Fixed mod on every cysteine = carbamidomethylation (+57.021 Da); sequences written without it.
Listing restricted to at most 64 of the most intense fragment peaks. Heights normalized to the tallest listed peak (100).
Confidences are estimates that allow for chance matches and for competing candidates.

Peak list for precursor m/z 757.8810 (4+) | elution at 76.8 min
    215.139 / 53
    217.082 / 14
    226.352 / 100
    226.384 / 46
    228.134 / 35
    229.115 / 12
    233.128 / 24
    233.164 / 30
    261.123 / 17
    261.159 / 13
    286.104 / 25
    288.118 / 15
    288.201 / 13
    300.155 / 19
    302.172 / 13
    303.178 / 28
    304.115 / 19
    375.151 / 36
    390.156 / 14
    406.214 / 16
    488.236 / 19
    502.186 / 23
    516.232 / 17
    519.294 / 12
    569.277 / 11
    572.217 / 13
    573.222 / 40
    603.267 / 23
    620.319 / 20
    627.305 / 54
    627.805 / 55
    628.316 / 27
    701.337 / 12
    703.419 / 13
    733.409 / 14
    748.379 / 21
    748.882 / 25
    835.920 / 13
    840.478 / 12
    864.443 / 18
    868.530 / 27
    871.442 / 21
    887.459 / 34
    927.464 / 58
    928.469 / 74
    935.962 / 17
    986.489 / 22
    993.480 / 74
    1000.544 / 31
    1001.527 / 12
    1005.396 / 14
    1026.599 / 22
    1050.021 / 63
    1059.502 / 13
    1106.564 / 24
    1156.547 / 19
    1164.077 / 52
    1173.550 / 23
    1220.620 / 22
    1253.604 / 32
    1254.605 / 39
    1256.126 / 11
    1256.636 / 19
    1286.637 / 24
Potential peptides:
#1 TISSEALDILDEACEDKANLHALIQMK [99%]
Mods: only the fixed ones | Calculated monoisotopic mass: 3027.4893 Da | Explained intensity: 33% | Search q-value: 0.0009 | Protein: Rapamycin-insensitive companion of mTOR (RICTOR, Q6R327) | Position in protein: 765-791 | Observed mass: 3027.495 Da | Order taken from the database: T1-I2, S4-E5, C14-L20, A22-L23, Q25-K27
Fragment matches:
    215.139 / 53 = b2
    217.082 / 14 = ?
    226.352 / 100 = ?
    226.384 / 46 = ?
    228.134 / 35 = ?
    229.115 / 12 = ?
    233.128 / 24 = ?
    233.164 / 30 = ?
    261.123 / 17 = y2-NH3
    261.159 / 13 = ?
    286.104 / 25 = internal SSE-H2O
    288.118 / 15 = internal SEA
    288.201 / 13 = ?
    300.155 / 19 = internal ALD
    302.172 / 13 = b3
    303.178 / 28 = ?
    304.115 / 19 = internal SSE
    375.151 / 36 = internal SSEA
    390.156 / 14 = ?
    406.214 / 16 = y3
    488.236 / 19 = ?
    502.186 / 23 = ?
    516.232 / 17 = ?
    519.294 / 12 = y4
    569.277 / 11 = ?
    572.217 / 13 = ?
    573.222 / 40 = ?
    603.267 / 23 = ?
    620.319 / 20 = ?
    627.305 / 54 = ?
    627.805 / 55 = ?
    628.316 / 27 = ?
    701.337 / 12 = ?
    703.419 / 13 = y6
    733.409 / 14 = ?
    748.379 / 21 = ?
    748.882 / 25 = ?
    835.920 / 13 = y14++
    840.478 / 12 = y7
    864.443 / 18 = ?
    868.530 / 27 = ?
    871.442 / 21 = y15++
    887.459 / 34 = ?
    927.464 / 58 = ?
    928.469 / 74 = ?
    935.962 / 17 = y16++
    986.489 / 22 = ?
    993.480 / 74 = y17++
    1000.544 / 31 = ?
    1001.527 / 12 = ?
    1005.396 / 14 = ?
    1026.599 / 22 = ?
    1050.021 / 63 = y18++
    1059.502 / 13 = ?
    1106.564 / 24 = y19++
    1156.547 / 19 = ?
    1164.077 / 52 = y20++
    1173.550 / 23 = ?
    1220.620 / 22 = y21++
    1253.604 / 32 = ?
    1254.605 / 39 = ?
    1256.126 / 11 = y22++
    1256.636 / 19 = y22++ 13C
    1286.637 / 24 = ?

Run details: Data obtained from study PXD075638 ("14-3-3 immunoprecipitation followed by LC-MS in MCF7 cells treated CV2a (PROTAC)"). The sample under study is from Homo sapiens. Pan-14-3-3 antibody immunoprecipitation from 1 mg lysate on protein A/G magnetic beads, on-bead trypsin digestion, C18 desalting; nanoLC C18 50 cm, 68 min gradient, Orbitrap Exploris 480, DDA HCD positive mode. Sample conditions: strain: MCF7; material: cells; extract: pan-14-3-3 immunoprecipitation. Protein cleavage by trypsin. The peptide ions were fragmented by HCD; the mass spectrometer was Orbitrap Exploris 480.